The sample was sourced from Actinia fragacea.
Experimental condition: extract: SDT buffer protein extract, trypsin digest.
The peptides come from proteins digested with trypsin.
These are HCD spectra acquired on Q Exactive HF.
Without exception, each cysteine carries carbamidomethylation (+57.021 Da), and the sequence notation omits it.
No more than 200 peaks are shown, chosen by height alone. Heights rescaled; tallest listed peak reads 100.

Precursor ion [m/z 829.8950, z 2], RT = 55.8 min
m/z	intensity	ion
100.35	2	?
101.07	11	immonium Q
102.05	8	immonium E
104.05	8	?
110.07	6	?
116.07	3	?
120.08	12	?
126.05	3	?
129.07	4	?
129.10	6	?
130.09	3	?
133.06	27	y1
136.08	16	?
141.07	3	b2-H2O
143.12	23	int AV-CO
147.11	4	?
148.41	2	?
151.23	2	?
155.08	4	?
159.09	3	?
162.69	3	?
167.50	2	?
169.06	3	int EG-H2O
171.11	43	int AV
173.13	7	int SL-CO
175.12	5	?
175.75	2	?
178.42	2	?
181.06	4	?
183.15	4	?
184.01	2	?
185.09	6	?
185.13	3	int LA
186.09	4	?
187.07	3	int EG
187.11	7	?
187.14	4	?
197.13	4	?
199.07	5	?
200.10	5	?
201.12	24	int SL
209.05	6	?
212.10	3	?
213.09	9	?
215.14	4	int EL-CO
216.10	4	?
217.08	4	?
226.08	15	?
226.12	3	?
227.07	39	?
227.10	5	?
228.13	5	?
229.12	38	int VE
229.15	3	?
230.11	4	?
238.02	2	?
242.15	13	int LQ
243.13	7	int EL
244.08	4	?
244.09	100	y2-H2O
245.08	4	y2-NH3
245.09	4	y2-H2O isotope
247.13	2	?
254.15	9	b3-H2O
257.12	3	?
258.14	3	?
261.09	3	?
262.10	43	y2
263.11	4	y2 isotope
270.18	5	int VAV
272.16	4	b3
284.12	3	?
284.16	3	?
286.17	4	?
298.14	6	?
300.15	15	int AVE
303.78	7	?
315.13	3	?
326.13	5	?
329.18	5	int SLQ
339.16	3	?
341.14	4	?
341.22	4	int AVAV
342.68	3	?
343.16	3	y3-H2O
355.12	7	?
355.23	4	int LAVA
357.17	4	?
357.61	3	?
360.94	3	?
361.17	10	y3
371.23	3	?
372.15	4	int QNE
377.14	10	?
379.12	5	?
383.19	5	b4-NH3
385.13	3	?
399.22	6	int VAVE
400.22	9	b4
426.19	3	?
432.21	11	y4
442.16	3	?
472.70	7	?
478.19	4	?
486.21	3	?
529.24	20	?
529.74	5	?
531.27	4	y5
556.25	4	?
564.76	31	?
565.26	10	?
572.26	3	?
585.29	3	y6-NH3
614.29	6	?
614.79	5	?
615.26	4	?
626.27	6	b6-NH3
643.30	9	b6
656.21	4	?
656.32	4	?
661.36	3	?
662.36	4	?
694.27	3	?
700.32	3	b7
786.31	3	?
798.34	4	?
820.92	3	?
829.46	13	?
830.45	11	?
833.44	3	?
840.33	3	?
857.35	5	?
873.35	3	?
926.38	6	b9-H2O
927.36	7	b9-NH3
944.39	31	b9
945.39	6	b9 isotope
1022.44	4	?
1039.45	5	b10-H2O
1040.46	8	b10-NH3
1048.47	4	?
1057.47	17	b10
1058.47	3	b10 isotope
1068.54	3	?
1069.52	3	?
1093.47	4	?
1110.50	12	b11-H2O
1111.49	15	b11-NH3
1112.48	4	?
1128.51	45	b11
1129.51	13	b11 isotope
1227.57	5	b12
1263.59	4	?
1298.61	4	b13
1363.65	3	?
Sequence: ASLQNEGDELAVAVEN
Match confidence: high, 99%
Could also be: none
Mods: none; Chemical formula: C68H111N19O29; Precursor error: -2.4 ppm; Protein: Myosin heavy chain, striated muscle-like isoform X1 (LOC116299520, A0A6P8IE54); Protein positions: 1212-1227; Neutral mass: 1657.775 Da